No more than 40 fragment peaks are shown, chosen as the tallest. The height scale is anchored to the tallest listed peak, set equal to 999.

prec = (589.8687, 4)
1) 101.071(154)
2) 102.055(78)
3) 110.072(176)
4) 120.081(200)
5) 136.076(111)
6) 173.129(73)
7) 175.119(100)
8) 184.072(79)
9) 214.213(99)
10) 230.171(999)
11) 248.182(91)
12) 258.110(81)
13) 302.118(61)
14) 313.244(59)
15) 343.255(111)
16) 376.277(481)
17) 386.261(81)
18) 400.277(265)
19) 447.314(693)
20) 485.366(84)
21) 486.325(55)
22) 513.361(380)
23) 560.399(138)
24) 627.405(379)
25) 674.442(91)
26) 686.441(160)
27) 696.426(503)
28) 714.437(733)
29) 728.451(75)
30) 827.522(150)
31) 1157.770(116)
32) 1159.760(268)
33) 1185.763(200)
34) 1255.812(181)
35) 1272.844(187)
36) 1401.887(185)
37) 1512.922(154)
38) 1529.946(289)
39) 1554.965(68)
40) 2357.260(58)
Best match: [+229.1629]-LGINSLQELK[+229.1629]QNIAK[+229.1629] - firm
Modifications: a TMT 6/10/11-plex tag on the N-terminus, a TMT 6/10/11-plex tag on K10 and a TMT 6/10/11-plex tag on K15 | Molecular formula: C97[13C]12H189N24[15N]3O29 | Theoretical neutral mass: 2355.4458 Da | Cleavages seen: 14 of 14 | Protein's organism: Homo sapiens | Observed mass: 2355.446 Da
Fragment ions:
- 101.07: imm. Q
- 102.06: imm. E
- 230.17: whole tag
- 258.11: internal QE
- 343.26: b1
- 376.28: y1
- 400.28: b2
- 447.31: y2
- 485.37: a3
- 486.33: internal K[+229.1629]Q
- 513.36: b3
- 560.40: y3
- 627.41: b4
- 674.44: y4
- 686.44: a5
- 696.43: b5-H2O
- 714.44: b5
- 728.45: internal QELK[+229.1629]
- 827.52: b6
- 1159.76: y6
- 1255.81: y7-NH3
- 1272.84: y7
- 1401.89: y8
- 1512.92: y9-NH3
- 1529.95: y9
- 1554.97: b10

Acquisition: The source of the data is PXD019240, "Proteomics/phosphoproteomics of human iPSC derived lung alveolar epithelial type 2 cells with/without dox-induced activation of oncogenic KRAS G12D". This sample is of Homo sapiens origin. Conditions of this sample: strain: iPSC line with NKX2-1 GFP and SFTPC tdTomato reporters; material: iPSC-derived alveolar epithelial type 2 cells; genotype: doxycycline-inducible KRAS G12D in AAVS1; extract: whole proteome; tmt mix: doxycycline vs vehicle. The sample was digested using trypsin. MS/MS acquired on Q Exactive HF-X. Peaks come from MaxQuant's processed lists, in which most multiply charged fragments are given as 1+.